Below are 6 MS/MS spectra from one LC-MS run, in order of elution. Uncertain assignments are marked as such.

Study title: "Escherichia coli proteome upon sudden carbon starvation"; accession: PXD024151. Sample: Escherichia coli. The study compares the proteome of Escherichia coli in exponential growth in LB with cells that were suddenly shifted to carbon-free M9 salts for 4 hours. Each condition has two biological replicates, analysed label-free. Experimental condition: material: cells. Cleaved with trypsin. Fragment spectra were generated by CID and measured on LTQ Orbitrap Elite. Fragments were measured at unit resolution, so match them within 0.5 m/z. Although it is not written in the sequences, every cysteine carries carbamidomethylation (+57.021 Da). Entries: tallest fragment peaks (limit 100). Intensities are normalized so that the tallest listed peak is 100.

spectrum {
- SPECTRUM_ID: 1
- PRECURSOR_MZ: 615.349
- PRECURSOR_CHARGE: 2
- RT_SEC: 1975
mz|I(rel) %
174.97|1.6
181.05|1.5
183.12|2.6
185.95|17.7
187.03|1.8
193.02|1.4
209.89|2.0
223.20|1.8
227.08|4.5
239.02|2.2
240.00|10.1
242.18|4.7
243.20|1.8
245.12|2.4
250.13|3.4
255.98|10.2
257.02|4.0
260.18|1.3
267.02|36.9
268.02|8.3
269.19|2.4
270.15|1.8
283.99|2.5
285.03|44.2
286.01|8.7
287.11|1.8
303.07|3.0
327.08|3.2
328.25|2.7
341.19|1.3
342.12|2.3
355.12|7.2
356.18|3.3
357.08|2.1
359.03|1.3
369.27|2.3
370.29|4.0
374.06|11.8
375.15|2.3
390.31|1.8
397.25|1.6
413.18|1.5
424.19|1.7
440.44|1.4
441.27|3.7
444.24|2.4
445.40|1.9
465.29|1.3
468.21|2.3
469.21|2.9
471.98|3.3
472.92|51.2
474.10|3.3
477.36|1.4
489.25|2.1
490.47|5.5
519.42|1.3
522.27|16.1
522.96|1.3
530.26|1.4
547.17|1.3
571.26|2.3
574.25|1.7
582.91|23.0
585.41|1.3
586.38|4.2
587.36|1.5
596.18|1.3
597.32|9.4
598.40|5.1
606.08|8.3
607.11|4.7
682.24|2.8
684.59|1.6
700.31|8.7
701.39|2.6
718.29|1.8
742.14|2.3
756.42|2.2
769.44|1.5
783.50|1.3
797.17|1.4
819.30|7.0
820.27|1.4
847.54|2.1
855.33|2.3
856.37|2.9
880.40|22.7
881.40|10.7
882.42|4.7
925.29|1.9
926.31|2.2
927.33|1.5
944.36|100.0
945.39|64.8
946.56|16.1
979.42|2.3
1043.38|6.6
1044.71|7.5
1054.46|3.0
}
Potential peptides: no confident match

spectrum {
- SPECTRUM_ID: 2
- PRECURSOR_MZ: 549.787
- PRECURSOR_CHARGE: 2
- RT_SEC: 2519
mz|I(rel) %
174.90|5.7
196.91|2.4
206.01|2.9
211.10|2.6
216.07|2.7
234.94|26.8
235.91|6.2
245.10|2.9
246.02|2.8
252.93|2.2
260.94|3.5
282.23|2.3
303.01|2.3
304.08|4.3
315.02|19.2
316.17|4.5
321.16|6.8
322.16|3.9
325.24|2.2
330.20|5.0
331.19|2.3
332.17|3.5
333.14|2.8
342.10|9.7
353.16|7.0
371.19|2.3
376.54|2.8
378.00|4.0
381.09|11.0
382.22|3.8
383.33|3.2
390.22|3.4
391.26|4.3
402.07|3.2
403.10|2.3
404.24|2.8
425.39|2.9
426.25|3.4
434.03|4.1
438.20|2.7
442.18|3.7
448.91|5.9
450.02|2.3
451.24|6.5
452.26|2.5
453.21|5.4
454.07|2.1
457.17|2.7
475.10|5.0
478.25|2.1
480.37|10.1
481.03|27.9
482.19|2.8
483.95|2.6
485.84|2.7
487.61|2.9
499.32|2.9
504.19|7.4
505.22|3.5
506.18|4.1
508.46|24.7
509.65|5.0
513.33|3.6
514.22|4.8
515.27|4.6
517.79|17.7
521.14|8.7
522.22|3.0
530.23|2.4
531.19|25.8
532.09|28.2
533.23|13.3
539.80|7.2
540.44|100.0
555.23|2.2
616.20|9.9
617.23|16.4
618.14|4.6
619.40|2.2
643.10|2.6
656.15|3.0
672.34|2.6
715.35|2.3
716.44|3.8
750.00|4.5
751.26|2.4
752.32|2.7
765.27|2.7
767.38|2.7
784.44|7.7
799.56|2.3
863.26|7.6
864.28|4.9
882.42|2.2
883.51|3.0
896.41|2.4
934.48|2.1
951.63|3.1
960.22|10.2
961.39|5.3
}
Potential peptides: unidentified

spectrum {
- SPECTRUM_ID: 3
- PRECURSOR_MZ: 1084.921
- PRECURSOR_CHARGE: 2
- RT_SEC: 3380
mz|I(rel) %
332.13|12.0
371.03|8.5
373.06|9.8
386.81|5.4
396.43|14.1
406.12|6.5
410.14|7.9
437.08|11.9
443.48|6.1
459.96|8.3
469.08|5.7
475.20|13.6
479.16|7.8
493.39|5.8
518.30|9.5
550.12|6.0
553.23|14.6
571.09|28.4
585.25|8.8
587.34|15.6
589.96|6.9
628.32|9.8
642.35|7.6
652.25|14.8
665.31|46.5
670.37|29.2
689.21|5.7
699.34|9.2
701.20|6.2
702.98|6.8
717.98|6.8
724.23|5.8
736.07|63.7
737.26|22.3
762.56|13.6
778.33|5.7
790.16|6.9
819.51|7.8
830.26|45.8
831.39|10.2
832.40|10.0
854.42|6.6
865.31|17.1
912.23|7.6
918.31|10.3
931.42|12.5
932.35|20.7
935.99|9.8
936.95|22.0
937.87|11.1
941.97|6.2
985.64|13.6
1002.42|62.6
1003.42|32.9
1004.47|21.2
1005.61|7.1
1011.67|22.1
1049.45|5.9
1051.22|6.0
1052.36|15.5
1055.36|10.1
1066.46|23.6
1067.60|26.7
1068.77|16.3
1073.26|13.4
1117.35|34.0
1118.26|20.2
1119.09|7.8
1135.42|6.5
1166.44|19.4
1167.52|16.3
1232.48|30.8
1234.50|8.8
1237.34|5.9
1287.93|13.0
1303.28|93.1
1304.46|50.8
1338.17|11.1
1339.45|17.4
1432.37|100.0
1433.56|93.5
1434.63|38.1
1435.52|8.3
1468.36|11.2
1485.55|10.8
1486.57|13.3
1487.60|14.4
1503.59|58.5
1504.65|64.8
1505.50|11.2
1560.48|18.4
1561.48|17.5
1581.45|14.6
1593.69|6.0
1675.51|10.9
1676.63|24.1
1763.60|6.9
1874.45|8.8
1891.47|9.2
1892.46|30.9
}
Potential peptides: unassigned

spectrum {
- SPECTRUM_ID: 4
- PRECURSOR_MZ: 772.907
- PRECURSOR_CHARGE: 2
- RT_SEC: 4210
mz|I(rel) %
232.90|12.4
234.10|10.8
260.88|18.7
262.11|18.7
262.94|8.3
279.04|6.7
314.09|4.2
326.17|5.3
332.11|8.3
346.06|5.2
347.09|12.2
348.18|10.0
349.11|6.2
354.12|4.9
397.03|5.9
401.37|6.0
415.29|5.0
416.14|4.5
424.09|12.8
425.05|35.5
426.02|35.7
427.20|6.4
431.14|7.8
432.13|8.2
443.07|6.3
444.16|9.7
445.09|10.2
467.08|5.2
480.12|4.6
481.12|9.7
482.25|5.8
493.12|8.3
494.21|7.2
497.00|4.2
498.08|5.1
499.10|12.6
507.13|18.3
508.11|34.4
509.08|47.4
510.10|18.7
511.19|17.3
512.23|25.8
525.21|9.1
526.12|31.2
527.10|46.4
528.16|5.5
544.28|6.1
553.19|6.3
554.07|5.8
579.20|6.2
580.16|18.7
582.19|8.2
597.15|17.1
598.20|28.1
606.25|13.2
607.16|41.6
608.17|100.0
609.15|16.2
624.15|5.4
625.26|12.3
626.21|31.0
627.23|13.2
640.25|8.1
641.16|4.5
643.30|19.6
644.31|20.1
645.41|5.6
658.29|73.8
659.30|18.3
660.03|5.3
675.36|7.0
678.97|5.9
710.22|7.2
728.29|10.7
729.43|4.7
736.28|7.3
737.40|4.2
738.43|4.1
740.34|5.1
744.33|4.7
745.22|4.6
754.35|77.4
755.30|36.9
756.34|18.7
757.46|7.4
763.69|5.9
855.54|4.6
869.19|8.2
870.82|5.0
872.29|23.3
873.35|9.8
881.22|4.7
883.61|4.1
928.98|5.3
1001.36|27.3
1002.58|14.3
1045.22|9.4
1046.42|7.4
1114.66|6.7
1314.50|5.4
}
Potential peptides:
1) VMEAIETLPEREK, probability 70%
Fragment ions: {"a3": 332.11, "b4": 431.14, "y3": 432.13, "b5-H2O": 526.12, "y5-H2O": 640.25, "y5": 658.29, "y5 iso1": 659.30, "b8-H2O": 869.19, "y7": 872.29, "y7 iso1": 873.35, "y8": 1001.36, "y9": 1114.66, "y11": 1314.50}

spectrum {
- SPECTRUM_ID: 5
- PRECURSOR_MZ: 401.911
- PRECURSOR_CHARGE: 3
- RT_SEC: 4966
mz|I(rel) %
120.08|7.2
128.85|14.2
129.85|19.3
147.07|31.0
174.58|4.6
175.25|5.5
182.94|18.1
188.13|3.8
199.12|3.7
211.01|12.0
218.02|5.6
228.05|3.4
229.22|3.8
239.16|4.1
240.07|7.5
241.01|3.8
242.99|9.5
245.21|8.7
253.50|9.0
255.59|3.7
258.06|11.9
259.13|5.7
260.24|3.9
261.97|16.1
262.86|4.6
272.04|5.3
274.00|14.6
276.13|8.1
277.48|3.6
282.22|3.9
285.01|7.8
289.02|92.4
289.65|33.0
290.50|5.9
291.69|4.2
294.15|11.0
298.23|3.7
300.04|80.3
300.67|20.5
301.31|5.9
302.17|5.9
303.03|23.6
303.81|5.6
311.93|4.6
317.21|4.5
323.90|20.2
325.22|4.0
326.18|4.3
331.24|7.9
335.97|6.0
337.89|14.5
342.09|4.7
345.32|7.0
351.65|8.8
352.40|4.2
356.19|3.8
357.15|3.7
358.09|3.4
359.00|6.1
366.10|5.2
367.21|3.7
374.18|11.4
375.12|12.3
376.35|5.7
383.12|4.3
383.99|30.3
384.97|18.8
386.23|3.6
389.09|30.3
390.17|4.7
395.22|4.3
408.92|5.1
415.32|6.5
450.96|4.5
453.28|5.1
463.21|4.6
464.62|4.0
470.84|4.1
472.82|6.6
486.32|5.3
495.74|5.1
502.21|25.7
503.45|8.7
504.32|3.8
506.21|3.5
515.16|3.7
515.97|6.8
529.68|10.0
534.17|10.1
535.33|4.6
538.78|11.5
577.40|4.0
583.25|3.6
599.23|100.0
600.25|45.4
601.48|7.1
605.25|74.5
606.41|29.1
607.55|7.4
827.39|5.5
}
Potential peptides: unassigned

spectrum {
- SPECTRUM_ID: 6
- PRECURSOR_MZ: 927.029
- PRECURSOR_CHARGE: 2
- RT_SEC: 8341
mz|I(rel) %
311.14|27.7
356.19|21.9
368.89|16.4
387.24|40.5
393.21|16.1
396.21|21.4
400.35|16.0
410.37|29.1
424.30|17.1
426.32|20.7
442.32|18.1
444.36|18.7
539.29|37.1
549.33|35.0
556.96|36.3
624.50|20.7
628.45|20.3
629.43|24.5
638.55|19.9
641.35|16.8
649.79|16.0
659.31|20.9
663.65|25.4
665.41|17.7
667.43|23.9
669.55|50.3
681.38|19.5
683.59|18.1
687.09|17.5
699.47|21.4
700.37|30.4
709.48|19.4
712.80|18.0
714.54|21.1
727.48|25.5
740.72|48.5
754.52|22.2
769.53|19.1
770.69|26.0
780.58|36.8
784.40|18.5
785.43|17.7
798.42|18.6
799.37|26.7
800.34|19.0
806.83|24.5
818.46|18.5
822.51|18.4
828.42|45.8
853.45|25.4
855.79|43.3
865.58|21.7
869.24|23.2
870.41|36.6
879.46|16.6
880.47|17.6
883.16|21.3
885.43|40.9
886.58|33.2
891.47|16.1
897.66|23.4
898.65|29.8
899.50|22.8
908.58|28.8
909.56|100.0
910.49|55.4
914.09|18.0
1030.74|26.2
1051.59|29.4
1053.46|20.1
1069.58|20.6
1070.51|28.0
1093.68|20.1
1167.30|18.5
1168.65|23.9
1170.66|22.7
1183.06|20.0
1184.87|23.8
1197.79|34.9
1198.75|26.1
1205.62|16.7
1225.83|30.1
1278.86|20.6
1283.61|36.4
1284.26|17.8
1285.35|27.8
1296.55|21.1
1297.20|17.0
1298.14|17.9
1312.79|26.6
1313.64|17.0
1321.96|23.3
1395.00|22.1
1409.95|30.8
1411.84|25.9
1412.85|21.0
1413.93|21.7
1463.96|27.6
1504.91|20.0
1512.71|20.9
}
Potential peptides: not identified